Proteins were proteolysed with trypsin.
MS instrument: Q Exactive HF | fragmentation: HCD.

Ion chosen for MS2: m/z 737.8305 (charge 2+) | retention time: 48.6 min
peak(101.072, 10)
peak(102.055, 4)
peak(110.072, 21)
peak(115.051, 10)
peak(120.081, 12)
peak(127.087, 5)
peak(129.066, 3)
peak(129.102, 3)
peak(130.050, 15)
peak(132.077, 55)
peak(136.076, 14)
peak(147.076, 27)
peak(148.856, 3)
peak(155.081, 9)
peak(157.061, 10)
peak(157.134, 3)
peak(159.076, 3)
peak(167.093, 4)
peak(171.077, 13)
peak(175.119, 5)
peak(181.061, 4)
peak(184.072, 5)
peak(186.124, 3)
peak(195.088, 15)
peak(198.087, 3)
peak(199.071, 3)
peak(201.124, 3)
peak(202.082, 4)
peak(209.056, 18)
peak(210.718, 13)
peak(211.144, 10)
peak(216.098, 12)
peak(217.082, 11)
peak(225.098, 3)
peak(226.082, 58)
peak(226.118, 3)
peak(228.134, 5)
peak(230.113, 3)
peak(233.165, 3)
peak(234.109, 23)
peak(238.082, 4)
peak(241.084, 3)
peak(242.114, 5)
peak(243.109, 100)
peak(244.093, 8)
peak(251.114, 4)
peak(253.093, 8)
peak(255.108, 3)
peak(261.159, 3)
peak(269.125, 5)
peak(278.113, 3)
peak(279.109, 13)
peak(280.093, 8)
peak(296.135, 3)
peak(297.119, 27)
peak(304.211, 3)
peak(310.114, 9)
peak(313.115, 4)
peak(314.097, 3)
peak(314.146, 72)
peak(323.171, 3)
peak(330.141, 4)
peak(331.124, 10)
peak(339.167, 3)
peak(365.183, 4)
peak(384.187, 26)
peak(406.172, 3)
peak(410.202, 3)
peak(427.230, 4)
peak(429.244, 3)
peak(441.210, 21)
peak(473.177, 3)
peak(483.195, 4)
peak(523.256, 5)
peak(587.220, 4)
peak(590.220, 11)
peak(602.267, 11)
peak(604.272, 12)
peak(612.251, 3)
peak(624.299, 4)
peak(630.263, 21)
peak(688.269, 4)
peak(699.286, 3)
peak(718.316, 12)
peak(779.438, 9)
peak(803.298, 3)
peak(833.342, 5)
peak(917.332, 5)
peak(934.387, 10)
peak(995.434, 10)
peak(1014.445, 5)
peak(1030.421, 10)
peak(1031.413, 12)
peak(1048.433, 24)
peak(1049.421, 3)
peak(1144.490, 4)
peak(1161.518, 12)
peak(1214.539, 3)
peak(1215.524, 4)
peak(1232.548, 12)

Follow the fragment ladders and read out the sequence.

The precursor is at m/z 737.8305, its charge is 2+, and its neutral mass is 1473.646 Da.

y series, reading in from the C-terminus, initial value water plus a proton (19.018):
y? 384.187: +365.169 = a gap that this step does not resolve
y? 441.210: +57.023 = G
y? 604.272: +163.062 = Y
y? 718.316: +114.044 = N
y? 833.342: +115.026 = D
y? 934.387: +101.045 = T
y? 1048.433: +114.046 = N
y? 1161.518: +113.085 = L/I
y? 1232.548: +71.030 = A
From the final y ion to the whole peptide (MH+): 242.11 = a gap (could be N + Q, in either order)

b series, reading in from the N-terminus, initial value a proton (1.007):
b2 243.109: +242.102 = a gap (could be N + Q, in either order)
b3 314.146: +71.037 = A
b4 427.230: +113.084 = L/I

From these steps alone: <gap 242.102>ALNTDNYG<gap 365.169>. L stands for leucine or isoleucine, which have the same mass.

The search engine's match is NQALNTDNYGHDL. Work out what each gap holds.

The gap of 242.102 is NQ, calculated 242.102.
The gap of 365.169 is HDL, calculated 365.170.
Total: 1473.648 Da calculated, 1473.646 Da from the precursor.

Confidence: confident, 99%
Explained peaks: 101.07 is immonium Q | 110.07 is immonium H | 136.08 is immonium Y | 167.09 is int(GH-CO) | 195.09 is int(GH) | 198.09 is int(NT-H2O) | 199.07 is int(TD-H2O) | 216.10 is int(NT) | 217.08 is int(TD) | 225.10 is b2-H2O+ | 226.08 is b2-NH3+ | 228.13 is int(LN) | 243.11 is b2+ | 253.09 is int(HD) | 278.11 is int(NY) | 296.14 is b3-H2O+ | 297.12 is b3-NH3+ | 310.11 is int(GHD) | 313.12 is int(NTD-H2O) | 314.15 is b3+ | 331.12 is int(NTD) | 384.19 is y3+ | 410.20 is b4-NH3+ | 427.23 is b4+ | 441.21 is y4+ | 473.18 is int(YGHD) | 604.27 is y5+ | 718.32 is y6+ | 833.34 is y7+ | 934.39 is y8+ | 1030.42 is y9-H2O+ | 1031.41 is y9-NH3+ | 1048.43 is y9+ | 1144.49 is y10-NH3+ | 1161.52 is y10+ | 1214.54 is y11-H2O+ | 1215.52 is y11-NH3+ | 1232.55 is y11+